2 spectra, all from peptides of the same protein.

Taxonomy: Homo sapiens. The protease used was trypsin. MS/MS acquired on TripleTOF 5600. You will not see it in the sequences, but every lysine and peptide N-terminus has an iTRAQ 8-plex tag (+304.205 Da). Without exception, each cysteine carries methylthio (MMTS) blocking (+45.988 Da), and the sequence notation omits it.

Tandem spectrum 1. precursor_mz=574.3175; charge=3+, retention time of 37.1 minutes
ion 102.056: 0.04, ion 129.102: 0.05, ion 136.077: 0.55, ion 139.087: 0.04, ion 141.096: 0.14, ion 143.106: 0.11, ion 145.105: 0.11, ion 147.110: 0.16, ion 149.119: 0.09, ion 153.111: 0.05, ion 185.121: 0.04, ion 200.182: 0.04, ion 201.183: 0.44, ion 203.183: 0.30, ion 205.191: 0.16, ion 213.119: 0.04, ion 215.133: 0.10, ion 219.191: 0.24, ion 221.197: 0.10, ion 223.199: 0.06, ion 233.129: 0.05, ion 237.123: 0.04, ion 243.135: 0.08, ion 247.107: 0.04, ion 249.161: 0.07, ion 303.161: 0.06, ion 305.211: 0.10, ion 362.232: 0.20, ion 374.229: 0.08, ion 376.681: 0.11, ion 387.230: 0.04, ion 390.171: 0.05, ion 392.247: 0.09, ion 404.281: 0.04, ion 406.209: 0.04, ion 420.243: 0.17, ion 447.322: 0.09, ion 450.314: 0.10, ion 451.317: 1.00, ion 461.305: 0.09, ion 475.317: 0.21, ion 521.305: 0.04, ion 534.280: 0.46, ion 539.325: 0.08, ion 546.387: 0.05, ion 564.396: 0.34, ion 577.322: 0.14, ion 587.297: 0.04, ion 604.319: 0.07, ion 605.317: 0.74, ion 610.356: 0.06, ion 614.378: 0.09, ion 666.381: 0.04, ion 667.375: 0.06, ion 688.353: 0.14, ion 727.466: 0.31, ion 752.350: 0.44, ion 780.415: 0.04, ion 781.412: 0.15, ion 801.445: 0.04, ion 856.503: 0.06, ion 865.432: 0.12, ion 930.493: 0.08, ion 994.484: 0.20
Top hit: DNAM(+15.99)LEYLK (99%)
Fragment ions: 102.056: immonium E | 136.077: immonium Y | 243.135: int(LE) | 305.211: cleaved tag | 392.247: a1 | 420.243: b1 | 451.317: y1 | 534.280: b2 | 546.387: y2-H2O | 564.396: y2 | 577.322: a3 | 605.317: b3 | 688.353: b4-CH4SO | 727.466: y3 | 752.350: b4 | 856.503: y4 | 865.432: b5 | 994.484: b6

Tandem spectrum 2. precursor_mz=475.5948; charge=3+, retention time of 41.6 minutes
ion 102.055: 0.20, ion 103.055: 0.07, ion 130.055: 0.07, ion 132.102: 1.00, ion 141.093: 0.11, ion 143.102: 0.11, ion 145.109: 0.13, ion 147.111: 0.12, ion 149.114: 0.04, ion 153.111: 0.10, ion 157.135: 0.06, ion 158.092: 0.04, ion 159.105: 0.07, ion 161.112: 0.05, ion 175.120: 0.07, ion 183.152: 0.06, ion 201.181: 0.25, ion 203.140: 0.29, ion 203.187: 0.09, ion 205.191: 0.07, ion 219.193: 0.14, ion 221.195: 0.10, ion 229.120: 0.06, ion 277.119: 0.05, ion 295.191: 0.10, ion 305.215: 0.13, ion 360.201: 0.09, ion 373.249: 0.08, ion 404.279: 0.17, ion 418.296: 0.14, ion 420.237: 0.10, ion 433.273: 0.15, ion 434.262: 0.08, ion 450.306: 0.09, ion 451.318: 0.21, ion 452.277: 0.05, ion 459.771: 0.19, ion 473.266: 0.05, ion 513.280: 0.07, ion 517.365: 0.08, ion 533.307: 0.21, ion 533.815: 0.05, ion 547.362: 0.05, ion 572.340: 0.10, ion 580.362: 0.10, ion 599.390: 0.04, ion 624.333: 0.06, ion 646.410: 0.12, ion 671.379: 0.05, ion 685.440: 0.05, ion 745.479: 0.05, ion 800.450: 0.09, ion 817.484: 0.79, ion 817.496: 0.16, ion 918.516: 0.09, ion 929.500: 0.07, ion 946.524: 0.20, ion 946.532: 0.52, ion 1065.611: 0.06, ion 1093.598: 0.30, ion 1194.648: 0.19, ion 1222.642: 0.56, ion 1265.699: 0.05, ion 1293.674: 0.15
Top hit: QRIDEFEAL (99%)
Fragment ions: 102.055: immonium E | 132.102: y1 | 203.140: y2 | 229.120: int(ID) | 277.119: int(EF) | 295.191: b2²⁺ | 305.215: cleaved tag | 433.273: b1 | 817.484: b4 | 929.500: b5-NH3 | 946.524: b5 | 1093.598: b6 | 1194.648: a7 | 1222.642: b7 | 1293.674: b8

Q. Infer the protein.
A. Ezrin (EZR, P15311).

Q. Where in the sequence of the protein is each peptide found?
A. DNAMLEYLK (185-193), QRIDEFEAL (578-586).

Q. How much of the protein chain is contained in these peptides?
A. The peptides include 18 of the 586 residues of the protein (3%).